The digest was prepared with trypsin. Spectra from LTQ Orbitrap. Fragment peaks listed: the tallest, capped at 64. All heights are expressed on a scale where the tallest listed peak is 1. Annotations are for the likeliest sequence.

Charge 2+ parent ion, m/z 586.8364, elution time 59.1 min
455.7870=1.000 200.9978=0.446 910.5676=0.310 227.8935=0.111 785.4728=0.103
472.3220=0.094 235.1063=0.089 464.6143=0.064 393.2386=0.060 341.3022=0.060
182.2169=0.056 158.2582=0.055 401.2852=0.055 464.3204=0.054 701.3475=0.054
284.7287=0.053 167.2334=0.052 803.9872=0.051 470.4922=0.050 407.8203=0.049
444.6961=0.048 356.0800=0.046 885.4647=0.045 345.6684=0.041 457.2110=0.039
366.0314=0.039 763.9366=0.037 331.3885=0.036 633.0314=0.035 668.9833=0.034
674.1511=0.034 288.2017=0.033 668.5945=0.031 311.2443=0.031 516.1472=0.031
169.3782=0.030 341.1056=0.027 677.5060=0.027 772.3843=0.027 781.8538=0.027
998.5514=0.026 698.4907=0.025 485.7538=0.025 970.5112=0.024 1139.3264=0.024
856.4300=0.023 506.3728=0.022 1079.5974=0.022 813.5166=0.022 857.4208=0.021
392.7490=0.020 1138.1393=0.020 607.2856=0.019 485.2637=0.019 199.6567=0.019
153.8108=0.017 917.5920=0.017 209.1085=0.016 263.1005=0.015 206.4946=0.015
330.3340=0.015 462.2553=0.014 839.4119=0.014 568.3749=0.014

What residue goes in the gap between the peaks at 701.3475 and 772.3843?
For a gap of 71.0368, the match is alanine (A), with residue mass 71.0371.

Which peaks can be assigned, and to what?
288.2017 y2 +LR, 401.2852 y3 +L, 472.3220 y4 +A, 698.4907 y6 +IL, 813.5166 y7 +D, 910.5676 y8 +P, 455.7870 y8 2+, 263.1005 b2 +DF, 701.3475 b6, 772.3843 b7 +A, 885.4647 b8 +L, 998.5514 b9 +L, 568.3749 y5-NH3, 235.1063 a2

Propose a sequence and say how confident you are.
DFPDILALLR (very strong)